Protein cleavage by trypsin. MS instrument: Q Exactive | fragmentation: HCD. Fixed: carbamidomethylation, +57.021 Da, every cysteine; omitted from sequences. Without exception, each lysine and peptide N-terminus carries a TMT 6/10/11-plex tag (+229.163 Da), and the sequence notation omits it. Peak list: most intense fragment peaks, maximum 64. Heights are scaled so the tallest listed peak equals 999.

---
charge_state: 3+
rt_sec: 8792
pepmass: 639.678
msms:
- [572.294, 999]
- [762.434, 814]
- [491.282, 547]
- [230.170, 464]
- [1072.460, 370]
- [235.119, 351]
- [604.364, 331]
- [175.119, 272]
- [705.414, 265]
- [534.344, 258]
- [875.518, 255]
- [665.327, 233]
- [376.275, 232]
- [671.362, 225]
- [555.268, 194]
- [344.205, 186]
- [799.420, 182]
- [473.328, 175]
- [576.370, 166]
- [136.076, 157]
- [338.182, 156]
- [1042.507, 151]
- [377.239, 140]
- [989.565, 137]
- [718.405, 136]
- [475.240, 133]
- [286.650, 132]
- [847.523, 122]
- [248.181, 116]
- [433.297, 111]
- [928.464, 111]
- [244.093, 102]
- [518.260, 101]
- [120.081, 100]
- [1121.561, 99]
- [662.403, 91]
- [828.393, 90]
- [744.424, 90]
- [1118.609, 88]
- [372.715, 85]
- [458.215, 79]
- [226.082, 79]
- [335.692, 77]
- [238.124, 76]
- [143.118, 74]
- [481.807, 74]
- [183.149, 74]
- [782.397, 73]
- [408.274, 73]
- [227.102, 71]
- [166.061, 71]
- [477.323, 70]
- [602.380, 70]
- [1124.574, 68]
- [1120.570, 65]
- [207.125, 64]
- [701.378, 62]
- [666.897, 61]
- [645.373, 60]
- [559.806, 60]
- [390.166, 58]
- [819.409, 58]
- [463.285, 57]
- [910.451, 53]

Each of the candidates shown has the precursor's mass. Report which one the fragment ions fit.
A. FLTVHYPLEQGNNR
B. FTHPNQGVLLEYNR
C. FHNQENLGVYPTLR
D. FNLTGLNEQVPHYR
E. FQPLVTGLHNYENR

Answer: D (FNLTGLNEQVPHYR). In terms of matched b and y ions, the counts are 2 for A, 2 for B, 2 for C, 18 for D and 2 for E.

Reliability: 0.99
Assignments:
m/z 572.294: y_4
m/z 762.434: b_5
m/z 491.282: b_2
m/z 230.170: cleaved tag
m/z 235.119: int(PH)
m/z 604.364: b_3
m/z 175.119: y_1
m/z 705.414: b_4
m/z 875.518: b_6
m/z 671.362: y_5
m/z 555.268: y_4-NH3
m/z 799.420: y_6
m/z 576.370: a_3
m/z 136.076: imm Y
m/z 338.182: y_2
m/z 1042.507: y_8
m/z 377.239: b_1
m/z 989.565: b_7
m/z 475.240: y_3
m/z 286.650: y_4++
m/z 847.523: a_6
m/z 928.464: y_7
m/z 244.093: int(NE)
m/z 120.081: imm F
m/z 744.424: b_5-H2O
m/z 1118.609: b_8
m/z 458.215: y_3-NH3
m/z 226.082: int(NE-H2O)
m/z 238.124: y_3++
m/z 782.397: y_6-NH3
m/z 207.125: int(PH-CO)
m/z 463.285: a_2
m/z 910.451: y_7-H2O
Probable second peptide in the scan: QCFYEDIAQGTK (3+), giving y_1 376.275, y_2 477.323, b_2 518.260, y_3 534.344, y_4 662.403, b_3 665.327, b_4 828.393, b_6 1072.460